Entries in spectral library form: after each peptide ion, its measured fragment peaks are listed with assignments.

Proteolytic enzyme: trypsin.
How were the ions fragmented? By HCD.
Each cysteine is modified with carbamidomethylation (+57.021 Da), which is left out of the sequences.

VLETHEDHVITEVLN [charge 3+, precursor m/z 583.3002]
peak 175.117 16
peak 175.755 15
peak 185.165 73 "a_2"
peak 186.124 57
peak 199.180 26
peak 201.123 28
peak 213.160 46 "b_2"
peak 214.119 19
peak 229.118 20 "y_2-NH3"
peak 246.145 22 "y_2"
peak 286.138 18
peak 293.147 18
peak 355.877 17
peak 374.171 18
peak 467.227 37
peak 476.801 36
peak 481.221 80 "b_8²⁺"
peak 510.717 18
peak 510.827 17
peak 530.756 87 "b_9²⁺"
peak 587.292 27 "b_10²⁺"
peak 628.818 66 "b_11-H2O²⁺"
peak 629.319 100 "b_11-H2O²⁺ M+1"
peak 637.820 24 "b_11²⁺"
peak 693.331 29 "b_12-H2O²⁺"
peak 693.840 38
peak 702.345 43 "b_12²⁺"
peak 720.364 25
peak 808.526 20
peak 952.599 51
peak 961.444 45 "b_8"
peak 962.434 23
peak 1037.521 28
peak 1060.505 31 "b_9"
peak 1197.310 31
Confidence: 99%

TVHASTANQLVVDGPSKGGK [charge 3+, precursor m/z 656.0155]
peak 173.128 23 "a_2"
peak 187.144 73
peak 189.089 24 "internal ST"
peak 209.141 16 "internal VH-CO"
peak 215.139 76
peak 216.099 15
peak 237.135 50 "internal VH"
peak 248.157 13
peak 261.156 16 "y_3"
peak 262.139 14
peak 284.161 48
peak 313.188 17 "internal PSK"
peak 338.182 28 "b_3"
peak 350.219 14
peak 355.666 25
peak 376.185 15
peak 383.181 19 "b_8-NH3²⁺"
peak 391.691 34 "b_8²⁺"
peak 400.208 30
peak 409.216 21 "b_4"
peak 422.735 23 "y_9²⁺"
peak 447.212 31 "b_9-NH3²⁺"
peak 455.724 34 "b_9²⁺"
peak 473.205 14
peak 489.751 13
peak 490.228 81
peak 496.251 15 "b_5"
peak 512.260 19 "b_10²⁺"
peak 560.281 22
peak 573.340 21 "y_6"
peak 579.289 13 "b_6-H2O"
peak 589.303 14
peak 597.303 15 "b_6"
peak 630.352 98 "y_7"
peak 631.364 16
peak 646.337 32
peak 650.324 24 "b_7-H2O"
peak 668.334 20 "b_7"
peak 710.321 21
peak 745.384 64 "y_8"
peak 746.398 18
peak 782.374 31 "b_8"
peak 799.414 14
peak 844.452 100 "y_9"
peak 852.437 16
peak 891.446 18
peak 908.447 21
peak 909.445 31
peak 910.442 98 "b_9"
peak 943.524 70 "y_10"
peak 1008.522 30
peak 1009.513 13
peak 1023.527 17 "b_10"
peak 1056.605 18 "y_11"
peak 1121.591 18
peak 1197.443 14
Confidence: 99%

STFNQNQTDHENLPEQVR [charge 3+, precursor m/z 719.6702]
peak 161.092 37 "a_2"
peak 175.119 19 "y_1"
peak 181.029 7
peak 189.087 28 "b_2"
peak 221.129 23
peak 226.083 8
peak 243.110 14 "internal NQ"
peak 257.219 7
peak 262.118 14 "internal FN"
peak 314.676 18 "y_5²⁺"
peak 318.144 21 "b_3-H2O"
peak 525.924 7
peak 548.597 9
peak 596.264 8
peak 628.342 100 "y_5"
peak 724.848 15 "y_12-NH3²⁺"
peak 733.355 8 "y_12²⁺"
peak 741.423 19 "y_6"
peak 781.869 13 "y_13-NH3²⁺"
peak 790.377 22 "y_13²⁺"
peak 790.882 26 "y_13²⁺ M+1"
peak 821.337 8
peak 836.888 7
peak 845.893 38 "y_14-NH3²⁺"
peak 854.404 12 "y_14²⁺"
peak 855.468 34 "y_7"
peak 856.461 14
peak 893.909 12
peak 894.413 27
peak 894.898 9
peak 903.402 14 "b_8-H2O"
peak 908.406 11
peak 911.431 33 "y_15²⁺"
peak 967.944 9
peak 976.455 12 "y_16-NH3²⁺"
peak 984.508 30 "y_8"
peak 984.968 20 "y_16²⁺"
peak 985.495 24
peak 1121.562 24 "y_9"
peak 1197.616 12
peak 1236.593 16 "y_10"
peak 1337.646 14 "y_11"
Confidence: 99%

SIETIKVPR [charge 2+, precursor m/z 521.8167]
peak 110.071 14
peak 120.081 4
peak 129.066 5
peak 129.102 38
peak 129.112 4 "imm. R"
peak 130.087 8
peak 136.076 17
peak 147.113 10
peak 159.077 7
peak 173.128 100 "a_2"
peak 173.147 6
peak 175.119 12 "y_1"
peak 187.144 5 "internal TI-CO"
peak 199.105 4
peak 201.123 29 "b_2"
peak 213.088 9
peak 215.139 3 "internal TI"
peak 253.961 4
peak 255.143 7 "y_2-NH3"
peak 258.144 6
peak 272.171 15 "y_2"
peak 306.715 6 "y_5²⁺"
peak 330.164 5 "b_3"
peak 357.238 9 "y_6²⁺"
peak 371.239 11 "y_3"
peak 412.755 6 "y_7-H2O²⁺"
peak 421.758 17 "y_7²⁺"
peak 431.215 8 "b_4"
peak 436.229 4
peak 499.333 36 "y_4"
peak 512.815 7 "p-H2O²⁺"
peak 545.320 5
peak 612.422 17 "y_5"
peak 713.465 35 "y_6"
peak 724.268 4
peak 743.309 5
peak 824.492 8 "y_7-H2O"
peak 825.317 4
peak 842.515 56 "y_7"
peak 1084.317 4
Confidence: 99%